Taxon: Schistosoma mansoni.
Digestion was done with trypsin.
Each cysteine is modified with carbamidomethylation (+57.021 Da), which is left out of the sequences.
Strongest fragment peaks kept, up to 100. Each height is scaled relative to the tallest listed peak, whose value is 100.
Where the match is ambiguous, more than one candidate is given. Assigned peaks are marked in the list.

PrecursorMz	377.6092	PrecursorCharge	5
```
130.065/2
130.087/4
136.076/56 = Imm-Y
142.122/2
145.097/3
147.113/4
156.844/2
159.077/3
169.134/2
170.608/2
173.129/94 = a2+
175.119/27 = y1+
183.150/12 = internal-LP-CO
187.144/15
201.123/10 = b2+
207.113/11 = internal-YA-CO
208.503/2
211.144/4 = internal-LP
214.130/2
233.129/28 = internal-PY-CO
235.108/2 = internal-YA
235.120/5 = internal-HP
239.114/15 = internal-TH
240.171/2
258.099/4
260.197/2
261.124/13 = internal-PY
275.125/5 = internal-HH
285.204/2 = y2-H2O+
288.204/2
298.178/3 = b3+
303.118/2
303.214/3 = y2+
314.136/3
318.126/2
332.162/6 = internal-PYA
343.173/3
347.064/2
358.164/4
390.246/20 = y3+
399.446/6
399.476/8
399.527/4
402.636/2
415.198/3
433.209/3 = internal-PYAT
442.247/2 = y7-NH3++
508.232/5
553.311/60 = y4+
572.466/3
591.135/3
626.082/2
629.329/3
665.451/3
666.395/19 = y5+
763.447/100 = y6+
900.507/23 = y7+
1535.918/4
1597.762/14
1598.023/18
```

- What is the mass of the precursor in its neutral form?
  First m/z − 1.00728, then × 5: 1883.010 Da.

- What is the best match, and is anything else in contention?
  SLPYATLTHHPLYSKR
Chance of being right: 99%

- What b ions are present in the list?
  b2 and b3.

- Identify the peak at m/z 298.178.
  Ion: b3+. m/z: 298.178. Corresponds to the first 3 residues (SLP), charge 1+.

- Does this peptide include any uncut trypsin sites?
  Total missed: 1 (after K15).

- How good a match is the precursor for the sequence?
  The theoretical value, m/z 377.6083, yields a relative error of +2.3 ppm.